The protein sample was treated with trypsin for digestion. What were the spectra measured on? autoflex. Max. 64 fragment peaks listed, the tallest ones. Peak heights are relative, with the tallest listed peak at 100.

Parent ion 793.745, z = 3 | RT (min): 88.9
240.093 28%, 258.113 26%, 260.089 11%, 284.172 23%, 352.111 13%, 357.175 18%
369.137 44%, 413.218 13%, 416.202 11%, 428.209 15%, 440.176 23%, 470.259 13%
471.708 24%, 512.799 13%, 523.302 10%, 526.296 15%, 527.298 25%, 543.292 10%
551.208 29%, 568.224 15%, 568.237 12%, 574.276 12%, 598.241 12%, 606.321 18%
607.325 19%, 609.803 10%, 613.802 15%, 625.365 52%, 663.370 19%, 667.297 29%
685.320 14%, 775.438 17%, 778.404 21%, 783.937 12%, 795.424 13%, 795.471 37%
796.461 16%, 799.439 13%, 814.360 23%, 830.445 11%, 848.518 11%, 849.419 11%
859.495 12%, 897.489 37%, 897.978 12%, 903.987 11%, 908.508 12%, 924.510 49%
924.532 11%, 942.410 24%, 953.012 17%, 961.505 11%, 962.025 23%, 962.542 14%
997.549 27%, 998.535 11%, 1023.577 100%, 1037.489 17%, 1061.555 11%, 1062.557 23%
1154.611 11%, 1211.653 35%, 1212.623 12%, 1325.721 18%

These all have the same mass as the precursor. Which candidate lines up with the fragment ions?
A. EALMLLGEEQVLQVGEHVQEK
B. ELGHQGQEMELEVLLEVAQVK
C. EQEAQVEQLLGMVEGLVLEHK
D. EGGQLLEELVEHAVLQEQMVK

C
Count the b and y ions that match: 0 for A, 0 for B, 17 for C and 0 for D.

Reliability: very high
Fragment annotation:
240.093: b2-H2O
258.113: b2
284.172: y2
357.175: internal QVE
369.137: b3-H2O
413.218: y3
440.176: b4-H2O
470.259: internal VEQL
526.296: y4
568.237: b5-H2O
606.321: y11^2+
625.365: y5
667.297: b6-H2O
685.320: b6
795.471: y7
814.360: b7
897.489: y16^2+
924.510: y8
942.410: b8
953.012: y17-NH3^2+
961.505: y17^2+
1023.577: y9
1037.489: b9-H2O
1061.555: y19^2+
1154.611: y10
1211.653: y11